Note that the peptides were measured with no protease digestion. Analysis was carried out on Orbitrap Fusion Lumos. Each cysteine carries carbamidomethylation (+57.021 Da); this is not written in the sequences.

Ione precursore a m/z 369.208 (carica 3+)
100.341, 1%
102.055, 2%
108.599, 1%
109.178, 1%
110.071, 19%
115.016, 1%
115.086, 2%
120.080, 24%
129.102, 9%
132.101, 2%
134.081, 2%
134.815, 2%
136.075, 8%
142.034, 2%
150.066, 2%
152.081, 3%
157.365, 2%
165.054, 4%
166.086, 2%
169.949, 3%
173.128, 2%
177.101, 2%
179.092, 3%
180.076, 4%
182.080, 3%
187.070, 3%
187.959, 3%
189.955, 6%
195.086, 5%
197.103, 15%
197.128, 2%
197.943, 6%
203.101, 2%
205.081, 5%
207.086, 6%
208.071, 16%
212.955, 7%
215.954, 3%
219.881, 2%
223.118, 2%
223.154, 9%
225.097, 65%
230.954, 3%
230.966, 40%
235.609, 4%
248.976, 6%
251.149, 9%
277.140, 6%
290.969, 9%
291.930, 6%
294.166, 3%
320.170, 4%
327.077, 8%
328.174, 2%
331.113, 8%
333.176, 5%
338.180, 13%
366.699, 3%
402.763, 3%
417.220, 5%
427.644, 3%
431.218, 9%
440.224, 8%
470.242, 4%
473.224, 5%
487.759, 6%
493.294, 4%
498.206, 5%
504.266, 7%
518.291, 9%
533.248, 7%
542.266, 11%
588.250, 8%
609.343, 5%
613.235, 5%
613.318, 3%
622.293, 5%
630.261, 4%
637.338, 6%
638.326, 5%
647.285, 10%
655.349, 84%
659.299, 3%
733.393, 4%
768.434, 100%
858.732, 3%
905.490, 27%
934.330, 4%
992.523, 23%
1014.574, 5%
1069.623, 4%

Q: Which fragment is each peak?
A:
- 132.101: y1 +L
- 518.291: y4 +RTE
- 655.349: y5 +H
- 328.174: y5++
- 768.434: y6 +L
- 905.490: y7 +H
- 992.523: y8 +S
- 338.180: b3 +ISH
- 487.759: b8++
- 637.338: y5-H2O
- 638.326: y5-NH3
- 320.170: b3-H2O
- 173.128: a2
- 102.055: E immonium
- 110.071: H immonium

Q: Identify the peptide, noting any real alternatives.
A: ISHLHRTEL
Certainty: secure, 99%
Close rivals: none close

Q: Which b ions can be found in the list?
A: b3 and b8.